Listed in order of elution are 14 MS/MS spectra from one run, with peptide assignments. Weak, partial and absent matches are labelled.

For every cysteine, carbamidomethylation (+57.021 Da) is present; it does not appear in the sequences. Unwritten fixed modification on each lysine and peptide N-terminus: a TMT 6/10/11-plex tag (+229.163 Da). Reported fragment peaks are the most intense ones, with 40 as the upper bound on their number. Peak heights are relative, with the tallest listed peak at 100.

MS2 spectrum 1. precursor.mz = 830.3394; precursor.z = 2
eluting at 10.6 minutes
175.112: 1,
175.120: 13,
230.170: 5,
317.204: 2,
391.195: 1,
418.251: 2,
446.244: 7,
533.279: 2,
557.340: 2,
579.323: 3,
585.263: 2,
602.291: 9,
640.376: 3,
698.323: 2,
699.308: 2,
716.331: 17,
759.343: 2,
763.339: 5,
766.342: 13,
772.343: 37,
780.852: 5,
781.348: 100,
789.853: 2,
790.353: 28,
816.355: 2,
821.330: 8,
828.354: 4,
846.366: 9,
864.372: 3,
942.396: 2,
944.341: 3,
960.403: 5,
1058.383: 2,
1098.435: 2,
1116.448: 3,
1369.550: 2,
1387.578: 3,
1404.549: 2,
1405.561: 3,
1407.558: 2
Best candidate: SESS(+79.97)EDNPNTDR
P(correct): 0.98
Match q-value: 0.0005
Annotation: 781.348 = parent-H3PO4++ | 716.331 = y6 | 175.120 = y1 | 602.291 = y5 | 846.366 = b6-H3PO4 | 821.330 = parent-H2O++ | 446.244 = b2 | 960.403 = y8 | 230.170 = cleaved tag | 1387.578 = b11-H3PO4 | 944.341 = b6 | 1116.448 = y10-H3PO4 | 317.204 = b1 | 418.251 = a2 | 533.279 = b3 | 699.308 = y6-NH3 | 698.323 = y6-H2O | 1058.383 = b7 | 585.263 = y5-NH3 | 942.396 = y8-H2O | 391.195 = y3

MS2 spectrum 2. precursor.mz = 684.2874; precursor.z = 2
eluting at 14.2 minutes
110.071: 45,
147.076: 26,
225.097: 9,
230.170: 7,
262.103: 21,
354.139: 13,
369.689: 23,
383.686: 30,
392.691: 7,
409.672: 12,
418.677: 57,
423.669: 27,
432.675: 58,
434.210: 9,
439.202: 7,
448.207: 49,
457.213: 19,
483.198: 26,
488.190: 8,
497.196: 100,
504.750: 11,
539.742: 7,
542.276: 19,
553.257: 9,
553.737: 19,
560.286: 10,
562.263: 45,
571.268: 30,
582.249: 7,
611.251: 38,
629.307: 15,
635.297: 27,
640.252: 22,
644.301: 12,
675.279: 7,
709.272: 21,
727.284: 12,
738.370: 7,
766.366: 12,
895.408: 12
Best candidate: S(+79.97)QDSHELDQ
P(correct): 0.99
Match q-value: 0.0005
Annotation: 497.196 = b6++ | 432.675 = b5++ | 448.207 = b6-H3PO4++ | 562.263 = b8-H3PO4++ | 110.071 = imm. H | 611.251 = b8++ | 383.686 = b5-H3PO4++ | 423.669 = b5-H2O++ | 635.297 = parent-H3PO4++ | 147.076 = y1 | 640.252 = b3 | 262.103 = y2 | 709.272 = b4-H2O | 553.737 = b7++ | 542.276 = b3-H3PO4 | 629.307 = b4-H3PO4 | 354.139 = int. SHE | 895.408 = b6-H3PO4 | 727.284 = b4 | 766.366 = b5-H3PO4 | 504.750 = b7-H3PO4++ | 225.097 = int. SH | 488.190 = b6-H2O++ | 675.279 = parent-H2O++ | 230.170 = cleaved tag

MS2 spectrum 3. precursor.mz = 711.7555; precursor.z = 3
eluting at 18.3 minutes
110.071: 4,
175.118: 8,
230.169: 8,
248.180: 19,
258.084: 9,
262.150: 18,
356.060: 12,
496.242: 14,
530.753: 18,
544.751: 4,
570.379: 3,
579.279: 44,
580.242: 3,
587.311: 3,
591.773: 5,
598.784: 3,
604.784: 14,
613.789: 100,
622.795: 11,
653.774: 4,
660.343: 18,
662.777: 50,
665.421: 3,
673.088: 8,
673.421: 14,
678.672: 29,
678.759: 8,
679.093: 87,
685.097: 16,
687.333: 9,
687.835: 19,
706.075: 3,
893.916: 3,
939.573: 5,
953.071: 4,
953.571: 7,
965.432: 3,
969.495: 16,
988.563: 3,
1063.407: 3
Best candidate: RES(+79.97)TGRPIKPPK
P(correct): 0.40
Next best: REST(+79.97)GRPIKPPK (prob. 0.20); KSSLLLTEQWSRAR (prob. 0.10); something unlisted (prob. 0.30)
Annotation (best match): 679.093 = parent-H3PO4+++ | 230.169 = cleaved tag | 706.075 = parent-NH3+++ | 570.379 = y3

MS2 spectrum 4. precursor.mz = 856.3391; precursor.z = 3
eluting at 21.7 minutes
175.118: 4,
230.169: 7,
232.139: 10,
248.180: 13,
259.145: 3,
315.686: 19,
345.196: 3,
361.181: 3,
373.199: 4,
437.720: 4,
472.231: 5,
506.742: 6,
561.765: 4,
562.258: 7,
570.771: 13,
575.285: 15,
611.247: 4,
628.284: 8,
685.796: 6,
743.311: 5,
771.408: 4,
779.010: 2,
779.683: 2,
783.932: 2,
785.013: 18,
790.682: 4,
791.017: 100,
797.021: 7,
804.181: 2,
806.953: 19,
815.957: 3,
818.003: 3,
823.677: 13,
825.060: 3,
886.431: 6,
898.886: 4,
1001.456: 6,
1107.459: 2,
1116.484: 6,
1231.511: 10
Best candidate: DTEPVDDDDQS(+79.97)S(+79.97)EDLREGR
P(correct): 0.99
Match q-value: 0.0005
Annotation: 315.686 = y5++ | 575.285 = b3 | 823.677 = parent-H3PO4+++ | 232.139 = y2 | 1231.511 = b9 | 230.169 = cleaved tag | 886.431 = b6 | 1116.484 = b8 | 1001.456 = b7 | 472.231 = y8-H3PO4++ | 771.408 = b5 | 175.118 = y1 | 437.720 = y7++ | 373.199 = y6++ | 361.181 = y3 | 345.196 = b1 | 259.145 = y4++

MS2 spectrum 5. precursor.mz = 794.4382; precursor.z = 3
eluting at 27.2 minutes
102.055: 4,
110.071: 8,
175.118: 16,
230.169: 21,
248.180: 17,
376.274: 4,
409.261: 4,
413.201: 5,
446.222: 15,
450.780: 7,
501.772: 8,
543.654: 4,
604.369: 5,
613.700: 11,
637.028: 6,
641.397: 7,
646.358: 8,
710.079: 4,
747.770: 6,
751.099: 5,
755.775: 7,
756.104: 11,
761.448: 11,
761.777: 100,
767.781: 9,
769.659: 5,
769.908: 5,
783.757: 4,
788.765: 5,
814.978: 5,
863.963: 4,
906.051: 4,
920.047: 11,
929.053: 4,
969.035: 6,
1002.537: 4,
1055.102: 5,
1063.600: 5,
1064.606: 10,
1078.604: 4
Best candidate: VSTPAGKLS(+79.97)PKEEDR
P(correct): 0.40
Next best: VST(+79.97)PAGKLSPKEEDR (prob. 0.10); VS(+79.97)TPAGKLSPKEEDR (prob. 0.10); something unlisted (prob. 0.40)
Same sequence; the site is what is uncertain.
Annotation (best match): 761.777 = parent-H3PO4+++ | 230.169 = cleaved tag | 175.118 = y1 | 501.772 = y6++ | 641.397 = b9-H3PO4++ | 788.765 = parent-NH3+++ | 1055.102 = b14-H3PO4++ | 1002.537 = y6 | 102.055 = imm. E

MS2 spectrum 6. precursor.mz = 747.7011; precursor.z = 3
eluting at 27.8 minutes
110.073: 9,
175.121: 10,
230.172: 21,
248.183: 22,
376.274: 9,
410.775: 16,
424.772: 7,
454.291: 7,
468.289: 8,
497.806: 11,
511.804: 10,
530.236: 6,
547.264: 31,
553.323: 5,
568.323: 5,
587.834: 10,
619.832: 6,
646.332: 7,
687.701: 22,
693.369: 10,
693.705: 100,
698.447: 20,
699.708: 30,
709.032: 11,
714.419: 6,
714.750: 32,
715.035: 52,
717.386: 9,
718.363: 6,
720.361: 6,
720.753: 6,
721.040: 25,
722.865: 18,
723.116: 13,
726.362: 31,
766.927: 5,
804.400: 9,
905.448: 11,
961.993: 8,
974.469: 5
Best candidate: KNFSSM(+15.99)S(+79.97)TSAVPMGSR
P(correct): 0.95
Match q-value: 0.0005
Annotation: 715.035 = parent-H3PO4+++ | 726.362 = parent-CH4SO+++ | 547.264 = y5 | 905.448 = y9 | 175.121 = y1 | 511.804 = b5++ | 804.400 = y8 | 468.289 = b4++ | 424.772 = b3++ | 646.332 = y6 | 619.832 = b7-H3PO4++ | 530.236 = y5-NH3 | 974.469 = y10-H3PO4

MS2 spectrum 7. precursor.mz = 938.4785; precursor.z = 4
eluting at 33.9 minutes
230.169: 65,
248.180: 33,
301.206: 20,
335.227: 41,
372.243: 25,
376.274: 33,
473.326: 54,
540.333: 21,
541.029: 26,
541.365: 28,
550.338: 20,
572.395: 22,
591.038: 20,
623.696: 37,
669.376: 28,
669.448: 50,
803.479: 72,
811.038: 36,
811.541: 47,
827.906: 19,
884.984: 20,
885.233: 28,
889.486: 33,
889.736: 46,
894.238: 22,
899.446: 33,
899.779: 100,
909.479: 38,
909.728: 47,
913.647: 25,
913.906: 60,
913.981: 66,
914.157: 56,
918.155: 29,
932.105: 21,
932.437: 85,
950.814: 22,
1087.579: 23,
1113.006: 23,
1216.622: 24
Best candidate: AILQTSEDEPGTEDS(+79.97)PKKSS(+79.97)PGVSSK
P(correct): 0.55
Next best: AILQTSEDEPGTEDSPKKS(+79.97)S(+79.97)PGVSSK (prob. 0.10); AILQTSEDEPGTEDS(+79.97)PKKS(+79.97)SPGVSSK (prob. 0.10); AILQTSEDEPGT(+79.97)EDS(+79.97)PKKSSPGVSSK (prob. 0.05); something unlisted (prob. 0.20)
Same sequence; the site is what is uncertain.
Annotation (best match): 803.479 = y6 | 913.981 = parent-H3PO4++++ | 230.169 = cleaved tag | 623.696 = y11+++ | 376.274 = y1 | 1216.622 = b9 | 1087.579 = b8 | 301.206 = b1 | 550.338 = y3

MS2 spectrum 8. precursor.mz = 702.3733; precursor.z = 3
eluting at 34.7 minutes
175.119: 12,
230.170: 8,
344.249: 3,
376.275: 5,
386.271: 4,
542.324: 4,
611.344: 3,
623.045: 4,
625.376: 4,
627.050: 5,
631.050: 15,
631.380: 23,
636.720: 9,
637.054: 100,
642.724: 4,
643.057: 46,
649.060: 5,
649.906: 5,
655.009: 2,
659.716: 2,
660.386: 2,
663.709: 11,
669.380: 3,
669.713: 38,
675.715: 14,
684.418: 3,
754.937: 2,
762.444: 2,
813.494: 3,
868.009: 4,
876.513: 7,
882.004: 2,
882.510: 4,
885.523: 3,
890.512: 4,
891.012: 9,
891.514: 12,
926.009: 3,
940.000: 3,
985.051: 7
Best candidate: RSS(+79.97)S(+79.97)KQGLQNLLR
P(correct): 0.50
Next best: RS(+79.97)SS(+79.97)KQGLQNLLR (prob. 0.40)
Same sequence; the site is what is uncertain.
Annotation (best match): 669.713 = parent-H3PO4+++ | 175.119 = y1 | 230.170 = cleaved tag | 649.906 = y9++ | 386.271 = b1 | 542.324 = b3-H3PO4 | 684.418 = y10-H3PO4++ | 813.494 = y7

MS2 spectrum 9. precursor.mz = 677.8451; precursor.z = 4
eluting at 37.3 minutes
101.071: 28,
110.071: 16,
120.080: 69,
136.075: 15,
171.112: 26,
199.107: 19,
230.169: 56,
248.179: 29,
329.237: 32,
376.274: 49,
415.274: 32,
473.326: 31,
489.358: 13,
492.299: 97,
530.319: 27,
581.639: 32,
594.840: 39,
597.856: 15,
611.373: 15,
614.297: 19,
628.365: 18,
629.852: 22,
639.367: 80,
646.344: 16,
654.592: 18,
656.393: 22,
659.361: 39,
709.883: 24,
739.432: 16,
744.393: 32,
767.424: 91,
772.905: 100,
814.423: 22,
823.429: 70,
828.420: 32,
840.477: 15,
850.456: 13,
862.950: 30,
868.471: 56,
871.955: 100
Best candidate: VYFQTPTGS(+79.97)TEETETPVRK
P(correct): 0.90
Next best: VYFQTPTGST(+79.97)EETETPVRK (prob. 0.05)
Same sequence; the site is what is uncertain.
Annotation (best match): 772.905 = y12-H3PO4++ | 871.955 = y14-H3PO4++ | 492.299 = b2 | 767.424 = b4 | 639.367 = b3 | 823.429 = y13-H3PO4++ | 120.080 = imm. F | 868.471 = b5 | 230.169 = cleaved tag | 376.274 = y1 | 594.840 = y8++ | 659.361 = y9++ | 415.274 = y5++ | 744.393 = y11-H3PO4++ | 329.237 = b1 | 101.071 = imm. Q | 530.319 = y7++ | 171.112 = int. TP-CO | 709.883 = y10++ | 614.297 = y14+++ | 199.107 = int. TP | 739.432 = a4 | 136.075 = imm. Y | 611.373 = a3 | 840.477 = a5 | 850.456 = b5-H2O

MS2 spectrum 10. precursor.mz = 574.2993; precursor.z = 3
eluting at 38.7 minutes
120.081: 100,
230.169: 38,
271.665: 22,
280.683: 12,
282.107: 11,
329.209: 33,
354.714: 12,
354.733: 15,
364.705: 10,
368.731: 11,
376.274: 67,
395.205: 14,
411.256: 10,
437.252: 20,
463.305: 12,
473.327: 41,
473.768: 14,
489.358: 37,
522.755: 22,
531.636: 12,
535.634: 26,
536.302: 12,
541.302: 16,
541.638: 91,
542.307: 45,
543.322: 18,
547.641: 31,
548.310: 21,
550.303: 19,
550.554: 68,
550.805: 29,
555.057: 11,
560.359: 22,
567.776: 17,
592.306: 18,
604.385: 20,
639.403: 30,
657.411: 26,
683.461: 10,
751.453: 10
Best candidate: RSS(+79.97)WGSFDLK
P(correct): 0.55
Next best: RS(+79.97)SWGSFDLK (prob. 0.40)
Same sequence; the site is what is uncertain.
Annotation (best match): 120.081 = imm. F | 541.638 = parent-H3PO4+++ | 376.274 = y1 | 230.169 = cleaved tag | 489.358 = y2 | 271.665 = b3-H3PO4++ | 604.385 = y3 | 567.776 = b8-H3PO4++ | 364.705 = b4-H3PO4++ | 751.453 = y4

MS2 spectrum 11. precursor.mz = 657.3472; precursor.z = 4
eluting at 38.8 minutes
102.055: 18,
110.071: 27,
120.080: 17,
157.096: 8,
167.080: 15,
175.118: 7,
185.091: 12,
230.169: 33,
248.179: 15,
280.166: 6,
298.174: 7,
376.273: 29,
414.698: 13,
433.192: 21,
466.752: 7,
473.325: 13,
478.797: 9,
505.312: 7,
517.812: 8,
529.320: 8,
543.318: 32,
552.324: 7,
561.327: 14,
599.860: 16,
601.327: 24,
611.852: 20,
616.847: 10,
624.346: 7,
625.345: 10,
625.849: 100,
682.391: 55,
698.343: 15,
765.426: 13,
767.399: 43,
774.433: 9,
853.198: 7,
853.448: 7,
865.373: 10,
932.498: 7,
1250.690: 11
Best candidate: KSSSVSSEIPSLTPS(+79.97)PESIR
P(correct): 0.90
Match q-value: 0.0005
Annotation: 625.849 = b8++ | 682.391 = b9++ | 767.399 = y7-H3PO4 | 230.169 = cleaved tag | 601.327 = y5 | 433.192 = y7++ | 102.055 = imm. E | 167.080 = int. PS-H2O | 561.327 = b7++ | 765.426 = b11-H2O++ | 185.091 = int. PS | 1250.690 = b8 | 865.373 = y7 | 616.847 = b8-H2O++ | 774.433 = b11++ | 157.096 = int. PS-CO | 517.812 = b6++ | 175.118 = y1 | 298.174 = int. IPS | 552.324 = b7-H2O++ | 280.166 = int. IPS-H2O

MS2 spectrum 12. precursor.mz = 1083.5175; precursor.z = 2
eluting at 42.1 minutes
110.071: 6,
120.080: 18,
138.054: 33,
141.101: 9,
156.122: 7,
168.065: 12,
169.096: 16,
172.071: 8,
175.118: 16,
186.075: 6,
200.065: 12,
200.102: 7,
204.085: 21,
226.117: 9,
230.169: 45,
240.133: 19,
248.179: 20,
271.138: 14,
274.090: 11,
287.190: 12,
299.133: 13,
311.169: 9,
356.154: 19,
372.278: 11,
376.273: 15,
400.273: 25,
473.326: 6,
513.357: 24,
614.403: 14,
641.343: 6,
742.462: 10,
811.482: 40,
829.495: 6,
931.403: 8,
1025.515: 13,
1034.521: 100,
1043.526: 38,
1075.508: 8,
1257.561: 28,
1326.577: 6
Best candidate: GLLTQS(+79.97)PTQASCYFQR
P(correct): 0.95
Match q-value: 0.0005
Annotation: 1034.521 = parent-H3PO4++ | 230.169 = cleaved tag | 811.482 = b6-H3PO4 | 1257.561 = y10 | 400.273 = b2 | 513.357 = b3 | 120.080 = imm. F | 175.118 = y1 | 614.403 = b4 | 287.190 = b1 | 372.278 = a2 | 742.462 = b5 | 931.403 = y7 | 200.102 = int. QA | 1326.577 = y11-H3PO4

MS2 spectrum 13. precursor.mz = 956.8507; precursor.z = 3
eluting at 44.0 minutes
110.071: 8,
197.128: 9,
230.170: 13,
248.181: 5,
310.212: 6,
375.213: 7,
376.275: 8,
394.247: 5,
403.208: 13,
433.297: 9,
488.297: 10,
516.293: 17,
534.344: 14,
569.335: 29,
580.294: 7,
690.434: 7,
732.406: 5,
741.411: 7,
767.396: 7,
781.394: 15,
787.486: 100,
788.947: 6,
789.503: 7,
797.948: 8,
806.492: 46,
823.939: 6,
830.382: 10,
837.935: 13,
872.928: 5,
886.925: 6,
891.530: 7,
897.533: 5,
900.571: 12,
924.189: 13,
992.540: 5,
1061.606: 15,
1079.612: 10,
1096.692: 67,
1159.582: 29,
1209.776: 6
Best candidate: RNS(+79.97)PIAQT(+79.97)PPAHLPVIPGVTGK
P(correct): 0.90
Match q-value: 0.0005
Annotation: 787.486 = y6 | 1096.692 = y9 | 806.492 = y14++ | 569.335 = b3-H3PO4 | 1159.582 = b8-H3PO4 | 516.293 = int. PPAHL | 781.394 = b12-H3PO4++ | 534.344 = y3 | 837.935 = b13-H3PO4++ | 924.189 = parent-H3PO4+++ | 230.170 = cleaved tag | 403.208 = int. PPAH | 900.571 = y7 | 830.382 = b12++ | 197.128 = int. PV | 433.297 = y2 | 376.275 = y1 | 110.071 = imm. H | 580.294 = b8-H3PO4++ | 690.434 = y5 | 1209.776 = y10 | 886.925 = b13++ | 310.212 = int. LPV | 394.247 = y6++ | 992.540 = b16-H3PO4++

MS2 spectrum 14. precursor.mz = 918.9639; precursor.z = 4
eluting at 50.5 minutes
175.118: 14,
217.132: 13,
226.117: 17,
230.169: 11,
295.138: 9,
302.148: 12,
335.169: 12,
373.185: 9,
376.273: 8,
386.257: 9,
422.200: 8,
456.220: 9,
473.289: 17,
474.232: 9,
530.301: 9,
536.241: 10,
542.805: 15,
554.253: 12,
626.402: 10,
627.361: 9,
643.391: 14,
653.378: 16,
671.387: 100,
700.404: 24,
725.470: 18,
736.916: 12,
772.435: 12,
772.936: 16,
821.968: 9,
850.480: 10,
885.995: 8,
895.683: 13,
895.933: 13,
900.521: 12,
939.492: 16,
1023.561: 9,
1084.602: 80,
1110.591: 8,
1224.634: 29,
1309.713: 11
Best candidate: GVSPTPPSASNPFGATPMASIS(+79.97)PQPSSLGLNQLR
P(correct): 0.70
Next best: GVSPTPPSASNPFGATPMAS(+79.97)ISPQPSSLGLNQLR (prob. 0.15); GVSPTPPSASNPFGAT(+79.97)PMASISPQPSSLGLNQLR (prob. 0.05)
Same sequence; the site is what is uncertain.
Annotation (best match): 671.387 = b5 | 1084.602 = y10 | 1224.634 = b11 | 700.404 = y6 | 473.289 = b3 | 226.117 = int. PQ | 653.378 = b5-H2O | 939.492 = y18-H3PO4++ | 542.805 = y10++ | 643.391 = y5 | 175.118 = y1 | 554.253 = int. PPSASN | 302.148 = int. PFG | 900.521 = y8 | 1309.713 = y12 | 230.169 = cleaved tag | 386.257 = b2 | 530.301 = y4 | 373.185 = int. PFGA | 1023.561 = b9 | 474.232 = int. PFGAT | 1110.591 = b10

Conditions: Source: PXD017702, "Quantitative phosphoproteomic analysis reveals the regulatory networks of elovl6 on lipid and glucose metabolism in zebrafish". The sample material stems from Danio rerio. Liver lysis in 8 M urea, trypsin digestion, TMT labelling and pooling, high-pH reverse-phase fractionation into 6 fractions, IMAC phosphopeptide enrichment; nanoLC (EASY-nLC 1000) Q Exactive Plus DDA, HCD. Recorded for this sample: material: liver; extract: IMAC phosphopeptide enrichment; tmt mix: wild type and elovl6 knockout livers. Digestion of the proteins employed trypsin. Data were collected with HCD fragmentation on Q Exactive Plus.